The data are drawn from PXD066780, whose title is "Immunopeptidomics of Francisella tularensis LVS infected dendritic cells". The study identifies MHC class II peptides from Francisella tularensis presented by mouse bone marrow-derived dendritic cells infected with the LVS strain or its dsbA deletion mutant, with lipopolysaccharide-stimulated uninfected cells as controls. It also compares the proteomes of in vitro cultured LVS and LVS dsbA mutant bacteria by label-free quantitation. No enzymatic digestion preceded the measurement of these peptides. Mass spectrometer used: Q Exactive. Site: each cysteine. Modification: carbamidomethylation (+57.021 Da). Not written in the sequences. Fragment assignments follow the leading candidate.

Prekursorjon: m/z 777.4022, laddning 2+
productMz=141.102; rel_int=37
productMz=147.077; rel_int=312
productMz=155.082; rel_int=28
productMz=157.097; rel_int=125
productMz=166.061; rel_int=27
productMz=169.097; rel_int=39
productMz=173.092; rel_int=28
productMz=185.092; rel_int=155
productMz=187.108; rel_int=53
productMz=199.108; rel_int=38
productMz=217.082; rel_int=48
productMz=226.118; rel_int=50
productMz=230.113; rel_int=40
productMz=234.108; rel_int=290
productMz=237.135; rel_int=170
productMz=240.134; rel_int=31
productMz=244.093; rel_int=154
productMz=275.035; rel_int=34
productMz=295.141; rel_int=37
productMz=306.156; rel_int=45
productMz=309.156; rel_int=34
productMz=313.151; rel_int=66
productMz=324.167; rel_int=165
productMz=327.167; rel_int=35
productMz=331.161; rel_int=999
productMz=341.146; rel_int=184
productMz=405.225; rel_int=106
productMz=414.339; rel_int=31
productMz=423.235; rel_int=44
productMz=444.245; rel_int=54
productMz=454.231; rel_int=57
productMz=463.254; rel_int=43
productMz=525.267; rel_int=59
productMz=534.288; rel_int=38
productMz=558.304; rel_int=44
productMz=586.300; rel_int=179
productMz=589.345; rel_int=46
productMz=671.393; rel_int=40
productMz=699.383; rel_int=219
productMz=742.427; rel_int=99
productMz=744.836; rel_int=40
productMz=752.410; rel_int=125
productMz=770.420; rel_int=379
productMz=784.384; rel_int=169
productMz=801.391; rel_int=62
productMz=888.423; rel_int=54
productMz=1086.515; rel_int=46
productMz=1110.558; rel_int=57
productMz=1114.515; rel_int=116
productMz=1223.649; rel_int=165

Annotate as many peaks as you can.
y1 +Q (147.077), y2 +S (234.108), y3 +P (331.161), y4 +L (444.245), y8 (784.384), b2 +VH (237.135), b3 +S (324.167), b4 +V (423.235), b5 +Y (586.300), b6 +I (699.383), b7 +A (770.420), b11 (1110.558), b12 +L (1223.649), y2-17 (217.082), y3-18 (313.151), b3-18 (306.156), b4-18 (405.225), b7-18 (752.410), a5 (558.304), a7 (742.427), AP-28 internal (141.102), PG internal (155.082), PS-28 internal (157.097), AP internal (169.097), PS internal (185.092), SV internal (187.108), APG internal (226.118), GAD internal (244.093), PGAD internal (341.146), PGADL internal (454.231), SVYI internal (463.254)

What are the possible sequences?
VHSVYIAPGADLPSQ (confidence 0.99)

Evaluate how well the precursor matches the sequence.
Calculated m/z: 777.4016; error: +0.8 ppm.

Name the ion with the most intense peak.
At m/z 331.161 the ion is y3, which denotes the last 3 residues (PSQ), charge 1+.

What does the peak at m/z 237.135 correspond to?
For m/z 237.135, the assignment is b2: the first 2 residues (VH), charge 1+.

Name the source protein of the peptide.
Unconventional myosin-IXb (Myo9b, Q9QY06, Mus musculus), residues 2064 to 2078.